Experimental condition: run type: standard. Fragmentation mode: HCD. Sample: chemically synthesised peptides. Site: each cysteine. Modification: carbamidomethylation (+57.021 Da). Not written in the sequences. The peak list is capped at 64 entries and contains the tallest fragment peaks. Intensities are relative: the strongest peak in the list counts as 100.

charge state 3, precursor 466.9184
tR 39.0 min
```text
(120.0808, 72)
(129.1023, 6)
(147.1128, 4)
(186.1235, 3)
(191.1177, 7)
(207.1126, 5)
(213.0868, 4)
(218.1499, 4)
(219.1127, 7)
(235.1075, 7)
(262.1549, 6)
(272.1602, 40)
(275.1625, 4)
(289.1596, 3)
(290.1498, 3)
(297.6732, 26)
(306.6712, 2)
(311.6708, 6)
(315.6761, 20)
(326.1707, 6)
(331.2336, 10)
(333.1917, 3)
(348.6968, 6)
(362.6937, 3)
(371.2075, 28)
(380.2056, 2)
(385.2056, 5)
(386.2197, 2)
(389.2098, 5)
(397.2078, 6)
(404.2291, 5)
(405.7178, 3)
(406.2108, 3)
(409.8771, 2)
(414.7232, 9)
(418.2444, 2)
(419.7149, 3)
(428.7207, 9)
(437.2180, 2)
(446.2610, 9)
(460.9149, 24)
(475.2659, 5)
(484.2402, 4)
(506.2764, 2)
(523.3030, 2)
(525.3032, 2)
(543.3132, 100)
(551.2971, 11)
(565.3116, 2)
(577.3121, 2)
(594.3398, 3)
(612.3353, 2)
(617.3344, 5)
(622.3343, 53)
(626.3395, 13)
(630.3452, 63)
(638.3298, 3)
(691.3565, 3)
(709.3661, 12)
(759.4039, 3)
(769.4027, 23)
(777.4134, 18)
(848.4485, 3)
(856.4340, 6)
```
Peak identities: 120.0808 imm(F) | 129.1023 y(1)-H2O | 147.1128 y(1) | 186.1235 internal-GK | 191.1177 internal-AF-CO | 207.1126 internal-FS-CO | 213.0868 internal-PD | 218.1499 y(2) | 219.1127 internal-AF | 235.1075 internal-FS | 272.1602 y(5) 2+ | 290.1498 internal-AFA | 306.6712 y(6)-H2O 2+ | 311.6708 b(6) 2+ | 315.6761 y(6) 2+ | 326.1707 internal-PDL | 331.2336 y(3) | 333.1917 b(3) | 380.2056 y(7)-H2O 2+ | 385.2056 b(7) 2+ | 386.2197 b(4)-H2O | 389.2098 y(7) 2+ | 397.2078 internal-PDLA | 404.2291 b(4) | 418.2444 internal-KAFA | 419.7149 b(8)-H2O 2+ | 428.7207 b(8) 2+ | 437.2180 internal-AFAF | 446.2610 y(4) | 460.9149 p-H2O 3+ | 523.3030 a(5) | 525.3032 y(5)-H2O | 543.3132 y(5) | 551.2971 b(5) | 594.3398 a(6) | 612.3353 y(6)-H2O | 617.3344 y(12)-H2O 2+ | 622.3343 b(6) | 626.3395 y(12) 2+ | 630.3452 y(6) | 759.4039 y(7)-H2O | 769.4027 b(7) | 777.4134 y(7) | 848.4485 y(8) | 856.4340 b(8)
Proposed peptide: FGKAFAFSPDLAK (0.99)
Calculated monoisotopic mass: 1397.7343 Da
Backbone bonds with an ion: 11 of 12
Measured neutral mass: 1397.733 Da
Order not shown by the fragments: G2-K3